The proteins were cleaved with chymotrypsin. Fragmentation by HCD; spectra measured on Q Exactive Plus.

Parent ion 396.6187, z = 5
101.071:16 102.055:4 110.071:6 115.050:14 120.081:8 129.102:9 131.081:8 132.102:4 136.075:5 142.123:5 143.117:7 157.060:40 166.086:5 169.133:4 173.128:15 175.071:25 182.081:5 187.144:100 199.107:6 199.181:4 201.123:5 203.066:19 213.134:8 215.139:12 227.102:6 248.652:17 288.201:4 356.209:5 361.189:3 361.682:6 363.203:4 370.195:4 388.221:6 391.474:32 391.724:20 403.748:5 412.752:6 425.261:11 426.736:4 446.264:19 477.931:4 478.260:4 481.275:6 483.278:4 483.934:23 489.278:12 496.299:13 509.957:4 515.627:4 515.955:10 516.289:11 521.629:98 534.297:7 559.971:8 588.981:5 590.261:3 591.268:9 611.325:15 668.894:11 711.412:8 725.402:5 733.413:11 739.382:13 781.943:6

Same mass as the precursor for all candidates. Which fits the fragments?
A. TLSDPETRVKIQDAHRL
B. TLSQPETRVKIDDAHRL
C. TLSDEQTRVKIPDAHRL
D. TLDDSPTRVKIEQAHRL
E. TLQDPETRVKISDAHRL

A (TLSDPETRVKIQDAHRL). Ion matches (b and y): 19 for A, 11 for B, 12 for C, 8 for D and 9 for E.

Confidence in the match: 99%
Matched peaks:
132.102	y1
288.201	y2
425.261	y3
213.134	y3++
496.299	y4
248.652	y4++
611.325	y5
739.382	y6
370.195	y6++
426.736	y7++
668.894	y11++
446.264	y11+++
733.413	y12++
489.278	y12+++
781.943	y13++
521.629	y13+++
559.971	y14+++
588.981	y15+++
215.139	b2
361.189	y6-H2O++
361.682	y6-NH3++
187.144	a2
173.128	LS-CO internal
175.071	SD-CO internal
199.107	PE-CO internal
201.123	LS internal
203.066	SD internal
227.102	PE internal
711.412	PETRVK internal
101.071	imm. Q
102.055	imm. E
110.071	imm. H